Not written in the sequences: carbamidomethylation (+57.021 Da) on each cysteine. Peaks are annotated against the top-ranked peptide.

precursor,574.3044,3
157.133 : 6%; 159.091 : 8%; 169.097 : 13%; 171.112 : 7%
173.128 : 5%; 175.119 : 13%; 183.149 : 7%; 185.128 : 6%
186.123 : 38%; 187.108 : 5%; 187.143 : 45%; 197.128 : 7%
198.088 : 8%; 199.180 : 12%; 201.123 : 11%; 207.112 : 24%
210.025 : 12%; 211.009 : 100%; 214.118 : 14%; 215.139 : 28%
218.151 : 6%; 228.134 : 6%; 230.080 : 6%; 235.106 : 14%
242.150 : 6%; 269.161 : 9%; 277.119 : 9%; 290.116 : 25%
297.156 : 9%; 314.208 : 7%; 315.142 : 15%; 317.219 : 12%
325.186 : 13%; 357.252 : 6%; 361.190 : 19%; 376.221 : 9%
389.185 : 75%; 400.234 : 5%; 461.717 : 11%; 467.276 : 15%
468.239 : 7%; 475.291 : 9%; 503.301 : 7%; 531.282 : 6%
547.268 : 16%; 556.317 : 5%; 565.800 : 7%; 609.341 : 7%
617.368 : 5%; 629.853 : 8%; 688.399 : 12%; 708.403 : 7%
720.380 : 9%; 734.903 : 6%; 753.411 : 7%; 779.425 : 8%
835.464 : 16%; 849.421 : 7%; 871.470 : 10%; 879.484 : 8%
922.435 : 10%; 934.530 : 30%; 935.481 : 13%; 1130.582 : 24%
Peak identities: y2 +AK 218.151, y4 +SA 376.221, y5 +V 475.291, y7 +NM 720.380, y8 +E 849.421, y11 +PAL 1130.582, y11++ 565.800, y12++ +K 629.853, y15++ +AEV 779.425, b2 +YA 235.106, y2-NH3 201.123, y14-H2O++ 734.903, a2 207.112
Match: YAEVKPALENMVSAAK
Confidence: very strong
Alternatives: none
Modifications: none
Molecular formula: C76H125N19O24S
Calculated mass: 1719.8866 Da
Backbone bonds with an ion: 9 of 15
Order not fixed by the main ion series: E3-V4, P6-L8, N10-M11, S13-A14, A15-K16

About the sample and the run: organism=Nicotiana benthamiana. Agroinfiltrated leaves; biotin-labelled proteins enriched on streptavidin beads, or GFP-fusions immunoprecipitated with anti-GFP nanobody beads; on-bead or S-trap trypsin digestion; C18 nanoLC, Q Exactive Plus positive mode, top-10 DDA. Experimental condition: material: leaf; treatment: biotin labelling; time: 2 h; extract: streptavidin enrichment of biotinylated proteins. Digestion enzyme: trypsin. The fragmentation method was HCD.